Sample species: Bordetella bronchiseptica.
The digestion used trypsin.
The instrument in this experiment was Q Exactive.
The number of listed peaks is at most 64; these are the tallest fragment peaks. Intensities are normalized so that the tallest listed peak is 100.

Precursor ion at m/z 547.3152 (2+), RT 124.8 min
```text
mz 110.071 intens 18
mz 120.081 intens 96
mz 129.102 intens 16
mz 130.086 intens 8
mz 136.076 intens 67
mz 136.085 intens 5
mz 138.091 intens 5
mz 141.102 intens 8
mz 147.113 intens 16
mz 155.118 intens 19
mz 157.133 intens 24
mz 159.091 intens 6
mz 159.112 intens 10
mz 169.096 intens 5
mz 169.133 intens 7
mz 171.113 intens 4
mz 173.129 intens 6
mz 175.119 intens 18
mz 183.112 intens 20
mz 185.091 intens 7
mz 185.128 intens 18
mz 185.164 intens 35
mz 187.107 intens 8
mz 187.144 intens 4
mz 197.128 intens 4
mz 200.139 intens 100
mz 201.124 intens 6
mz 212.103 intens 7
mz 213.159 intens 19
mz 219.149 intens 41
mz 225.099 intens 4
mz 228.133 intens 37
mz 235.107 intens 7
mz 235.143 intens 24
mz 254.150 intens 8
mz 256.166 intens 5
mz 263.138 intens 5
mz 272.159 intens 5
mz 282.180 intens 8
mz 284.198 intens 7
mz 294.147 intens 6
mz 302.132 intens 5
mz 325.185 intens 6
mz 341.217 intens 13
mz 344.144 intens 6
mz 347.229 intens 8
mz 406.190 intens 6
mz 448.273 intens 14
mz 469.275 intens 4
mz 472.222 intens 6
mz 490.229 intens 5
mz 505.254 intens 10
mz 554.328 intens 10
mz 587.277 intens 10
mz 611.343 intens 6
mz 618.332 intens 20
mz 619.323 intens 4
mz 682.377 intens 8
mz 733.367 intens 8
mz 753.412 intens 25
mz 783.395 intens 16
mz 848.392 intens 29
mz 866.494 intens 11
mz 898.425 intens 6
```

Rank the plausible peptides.
NLIAAYTTVK
Posterior probability: 99%
Close rivals: none found

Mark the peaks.
200.139: a2
136.076: imm(Y)
228.133: b2
753.412: y7
147.113: y1
129.102: y1-H2O
448.273: y4
341.217: b3
866.494: y8
682.377: y6
130.086: y1-NH3
347.229: y3
611.343: y5
256.166: internal IAA

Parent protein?
N-acetyltransferase YedL (L490_0938, A0ABR4RGM1), residues 196 to 205.

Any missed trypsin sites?
There are none.

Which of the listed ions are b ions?
b2 and b3.